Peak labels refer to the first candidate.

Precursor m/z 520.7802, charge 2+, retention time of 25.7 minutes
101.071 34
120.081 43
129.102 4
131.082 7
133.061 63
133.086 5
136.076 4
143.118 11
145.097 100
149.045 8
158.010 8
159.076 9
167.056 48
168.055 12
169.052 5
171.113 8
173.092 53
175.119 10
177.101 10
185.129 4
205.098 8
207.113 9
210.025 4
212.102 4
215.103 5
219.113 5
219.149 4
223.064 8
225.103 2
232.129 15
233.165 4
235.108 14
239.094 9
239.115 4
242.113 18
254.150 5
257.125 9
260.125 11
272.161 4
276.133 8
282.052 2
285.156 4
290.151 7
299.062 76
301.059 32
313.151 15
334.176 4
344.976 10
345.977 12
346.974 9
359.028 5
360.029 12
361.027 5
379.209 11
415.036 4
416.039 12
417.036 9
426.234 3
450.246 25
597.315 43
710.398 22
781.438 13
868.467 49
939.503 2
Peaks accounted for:
145.10: a2
173.09: b2
868.47: y8
597.32: y5
120.08: Imm-F
450.25: y4
710.40: y6
242.11: b3-H2O
313.15: b4-H2O
232.13: a3
781.44: y7
260.13: b3
379.21: y3
175.12: y1
177.10: internal-GF-CO
159.08: internal-AS
276.13: internal-FAG
205.10: internal-GF
131.08: internal-AS-CO
219.11: internal-FA
254.15: internal-SAL-H2O
185.13: internal-AL
272.16: internal-SAL
426.23: b5-H2O
939.50: y9
Peptide: TASALFAGFR
Posterior probability: 0.99
Competing matches: -
Formula: C48H73N13O13; Monoisotopic mass: 1039.5451 Da; Cleavages seen: 8 of 9; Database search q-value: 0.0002; Order not shown by the fragments: G8-F9

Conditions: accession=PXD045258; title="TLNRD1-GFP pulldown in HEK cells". Taxon: Homo sapiens. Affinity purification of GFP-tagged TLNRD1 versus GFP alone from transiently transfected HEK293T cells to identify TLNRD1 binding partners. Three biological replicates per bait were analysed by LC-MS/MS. GFP-Trap pulldown from HEK293T lysates; SDS-PAGE short run, lanes cut into five bands, in-gel reduction, alkylation and trypsin digestion; nano-LC C18 30-min gradient on Q Exactive, top-10 DDA HCD. Recorded for this sample: strain: HEK293T; material: cell lysate; genotype: transient expression of GFP; treatment: GFP bait (control); medium: DMEM with 10% fetal bovine serum; extract: GFP-Trap pulldown. The peptides result from digestion with trypsin. Run on Orbitrap Fusion Lumos, fragmented with HCD.